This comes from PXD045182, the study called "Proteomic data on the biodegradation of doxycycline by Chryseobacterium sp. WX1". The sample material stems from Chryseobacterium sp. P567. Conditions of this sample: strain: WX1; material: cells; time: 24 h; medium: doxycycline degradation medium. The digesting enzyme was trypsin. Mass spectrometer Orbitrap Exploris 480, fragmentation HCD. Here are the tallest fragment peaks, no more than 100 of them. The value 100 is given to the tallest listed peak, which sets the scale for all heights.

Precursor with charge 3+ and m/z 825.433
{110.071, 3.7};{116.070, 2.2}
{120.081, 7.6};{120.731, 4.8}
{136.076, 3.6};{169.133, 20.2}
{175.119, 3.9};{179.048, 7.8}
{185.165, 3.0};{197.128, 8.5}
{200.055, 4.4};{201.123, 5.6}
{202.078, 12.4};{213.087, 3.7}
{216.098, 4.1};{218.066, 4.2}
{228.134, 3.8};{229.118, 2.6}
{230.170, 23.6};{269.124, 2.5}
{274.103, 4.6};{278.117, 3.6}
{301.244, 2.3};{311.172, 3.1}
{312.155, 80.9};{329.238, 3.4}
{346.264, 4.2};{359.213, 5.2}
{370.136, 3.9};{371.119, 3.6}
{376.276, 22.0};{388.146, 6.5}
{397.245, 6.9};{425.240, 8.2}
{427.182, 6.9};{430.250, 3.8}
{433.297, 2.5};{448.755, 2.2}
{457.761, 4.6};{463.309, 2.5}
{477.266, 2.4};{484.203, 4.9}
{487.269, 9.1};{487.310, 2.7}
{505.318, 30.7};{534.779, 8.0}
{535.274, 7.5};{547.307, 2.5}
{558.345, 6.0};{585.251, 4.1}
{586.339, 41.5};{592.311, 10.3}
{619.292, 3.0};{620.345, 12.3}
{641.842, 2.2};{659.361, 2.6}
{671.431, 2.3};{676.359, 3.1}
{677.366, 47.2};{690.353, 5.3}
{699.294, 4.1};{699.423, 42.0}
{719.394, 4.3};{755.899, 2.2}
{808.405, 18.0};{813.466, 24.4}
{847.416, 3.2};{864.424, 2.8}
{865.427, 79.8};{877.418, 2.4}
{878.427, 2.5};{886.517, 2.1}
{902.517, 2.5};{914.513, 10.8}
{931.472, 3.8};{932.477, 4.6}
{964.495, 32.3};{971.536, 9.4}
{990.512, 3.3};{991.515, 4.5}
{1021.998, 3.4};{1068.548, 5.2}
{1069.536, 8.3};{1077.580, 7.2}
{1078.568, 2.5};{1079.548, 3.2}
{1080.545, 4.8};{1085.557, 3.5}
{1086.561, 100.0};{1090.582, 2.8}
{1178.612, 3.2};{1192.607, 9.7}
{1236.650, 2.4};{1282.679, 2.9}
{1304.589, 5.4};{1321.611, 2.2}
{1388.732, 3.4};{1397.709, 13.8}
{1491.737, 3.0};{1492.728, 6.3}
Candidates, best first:
1. [TMT6plex]-EAGVINTGDPVDIVGMGDEK[TMT6plex] (0.99)
PTMs: a TMT 6/10/11-plex tag on the N-terminus and a TMT 6/10/11-plex tag on K20
Formula: C100[13C]8H178N24[15N]2O37S
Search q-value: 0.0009
Measured neutral mass: 2473.277 Da
Specificity: one end was not made by the enzyme
Stretches of unproven order: P10-V11
Fragment ions: 169.13 is PV-28 internal | 197.13 is PV internal | 201.12 is DI-28 internal | 213.09 is DP internal | 216.10 is NT internal | 228.13 is IN internal | 229.12 is DI internal | 230.17 is cleaved tag | 274.10 is TGD internal | 312.16 is DPV internal | 359.21 is b1 | 376.28 is y1 | 388.15 is NTGD internal | 425.24 is PVDI internal | 427.18 is DPVD internal | 430.25 is b2 | 487.27 is b3 | 487.31 is y2-18 | 505.32 is y2 | 558.35 is a4 | 586.34 is b4 | 620.35 is y3 | 659.36 is y4-18 | 671.43 is a5 | 677.37 is y4 | 699.42 is b5 | 808.41 is y5 | 813.47 is b6 | 847.42 is y6-18 | 865.43 is y6 | 886.52 is a7 | 914.51 is b7 | 964.50 is y7 | 971.54 is b8 | 1068.55 is b9-18 | 1069.54 is b9-17 | 1077.58 is y8 | 1086.56 is b9 | 1192.61 is y9 | 1282.68 is b11 | 1388.73 is y11 | 1397.71 is b12